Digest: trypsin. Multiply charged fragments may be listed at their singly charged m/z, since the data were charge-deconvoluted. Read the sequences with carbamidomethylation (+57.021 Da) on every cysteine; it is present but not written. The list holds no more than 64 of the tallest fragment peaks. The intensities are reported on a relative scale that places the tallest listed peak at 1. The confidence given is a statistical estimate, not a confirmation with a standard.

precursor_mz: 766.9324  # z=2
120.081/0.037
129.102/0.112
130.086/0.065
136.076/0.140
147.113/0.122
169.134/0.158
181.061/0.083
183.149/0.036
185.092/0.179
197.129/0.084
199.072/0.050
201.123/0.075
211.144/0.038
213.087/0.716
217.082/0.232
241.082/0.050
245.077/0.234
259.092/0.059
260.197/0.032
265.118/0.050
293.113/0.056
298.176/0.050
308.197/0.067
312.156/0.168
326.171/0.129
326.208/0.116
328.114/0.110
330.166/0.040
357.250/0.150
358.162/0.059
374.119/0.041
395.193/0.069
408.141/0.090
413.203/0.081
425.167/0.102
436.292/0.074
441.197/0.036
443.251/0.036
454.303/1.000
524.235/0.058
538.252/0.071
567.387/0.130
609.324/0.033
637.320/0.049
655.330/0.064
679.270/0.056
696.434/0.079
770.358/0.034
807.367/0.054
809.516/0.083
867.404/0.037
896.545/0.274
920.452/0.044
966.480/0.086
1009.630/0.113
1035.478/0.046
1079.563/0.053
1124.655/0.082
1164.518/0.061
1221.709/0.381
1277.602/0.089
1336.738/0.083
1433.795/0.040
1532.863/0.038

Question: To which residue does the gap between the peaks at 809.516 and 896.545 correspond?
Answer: The step is 87.029; serine (S) has residue mass 87.032 and matches it.

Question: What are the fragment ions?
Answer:
- 147.113: y1+ +K
- 260.197: y2+ +L
- 357.250: y3+ +P
- 454.303: y4+ +P
- 567.387: y5+ +L
- 696.434: y6+ +E
- 809.516: y7+ +I
- 896.545: y8+ +S
- 1009.630: y9+ +I
- 1124.655: y10+ +D
- 1221.709: y11+ +P
- 1336.738: y12+ +D
- 1433.795: y13+ +P
- 197.129: b2+ +VP
- 312.156: b3+ +D
- 524.235: b5+ +PD
- 637.320: b6+ +I
- 966.480: b9+ +SIE
- 1079.563: b10+ +L
- 129.102: y1-H2O+
- 130.086: y1-NH3+
- 436.292: y4-H2O+
- 169.134: a2+
- 609.324: a6+
- 1532.863: precursor+
- 183.149: internal-LP-CO
- 185.092: internal-PD-CO
- 201.123: internal-IS
- 211.144: internal-LP
- 213.087: internal-PD
- 308.197: internal-LPP
- 326.171: internal-PDI
- 328.114: internal-DPD
- 330.166: internal-SIE
- 413.203: internal-PDIS
- 425.167: internal-PDPD
- 441.197: internal-DPDI
- 443.251: internal-ISIE
- 538.252: internal-PDPDI
- 655.330: internal-PDISIE

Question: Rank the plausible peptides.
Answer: VPDPDISIELPPLK (very strong, 99%)

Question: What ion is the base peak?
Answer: Assignment for m/z 454.303: y4+, i.e. the last 4 residues (PPLK), charge 1+.

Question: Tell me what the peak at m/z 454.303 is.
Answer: m/z: 454.303 | Ion: y4+ | Description: the last 4 residues (PPLK), charge 1+